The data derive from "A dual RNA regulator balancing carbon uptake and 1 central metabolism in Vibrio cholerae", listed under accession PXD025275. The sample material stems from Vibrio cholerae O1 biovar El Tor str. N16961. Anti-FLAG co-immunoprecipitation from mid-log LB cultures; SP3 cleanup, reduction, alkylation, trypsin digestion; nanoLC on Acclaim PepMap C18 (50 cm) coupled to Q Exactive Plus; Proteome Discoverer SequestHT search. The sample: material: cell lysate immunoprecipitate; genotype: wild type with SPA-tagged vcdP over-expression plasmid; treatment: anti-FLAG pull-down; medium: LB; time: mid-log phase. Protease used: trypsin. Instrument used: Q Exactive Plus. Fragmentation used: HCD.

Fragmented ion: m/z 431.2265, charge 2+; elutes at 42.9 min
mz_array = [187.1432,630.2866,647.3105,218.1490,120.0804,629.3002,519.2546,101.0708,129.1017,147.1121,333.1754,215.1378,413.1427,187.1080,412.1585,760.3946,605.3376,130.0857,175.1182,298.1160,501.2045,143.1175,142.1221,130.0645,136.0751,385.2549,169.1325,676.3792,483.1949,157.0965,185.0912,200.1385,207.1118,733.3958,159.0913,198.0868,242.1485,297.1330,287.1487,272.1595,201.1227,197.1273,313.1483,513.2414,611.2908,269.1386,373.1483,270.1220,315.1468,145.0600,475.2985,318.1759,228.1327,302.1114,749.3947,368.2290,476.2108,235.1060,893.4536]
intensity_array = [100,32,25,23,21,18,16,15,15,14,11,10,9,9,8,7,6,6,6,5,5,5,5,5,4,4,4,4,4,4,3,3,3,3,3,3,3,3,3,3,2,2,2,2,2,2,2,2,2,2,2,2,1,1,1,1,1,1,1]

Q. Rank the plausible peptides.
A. TLQWDAK (very strong)

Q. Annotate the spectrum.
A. 147.11: y1+, 218.15: y2+, 333.18: y3+, 519.25: y4+, 647.31: y5+, 760.39: y6+, 215.14: b2+, 129.10: y1-H2O+, 130.09: y1-NH3+, 200.14: y2-H2O+, 201.12: y2-NH3+, 629.30: y5-H2O+, 630.29: y5-NH3+, 197.13: b2-H2O+, 187.14: a2+, 242.15: internal-LQ, 302.11: internal-WD, 373.15: internal-WDA, 501.20: internal-QWDA, 101.07: immonium Q, 159.09: immonium W

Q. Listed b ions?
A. b2.

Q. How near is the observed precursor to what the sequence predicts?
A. Since the calculated m/z is 431.2269, the error works out to -0.9 ppm.

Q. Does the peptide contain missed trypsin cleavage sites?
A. There are none.

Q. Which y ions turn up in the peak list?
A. y1, y2, y3, y4, y5 and y6.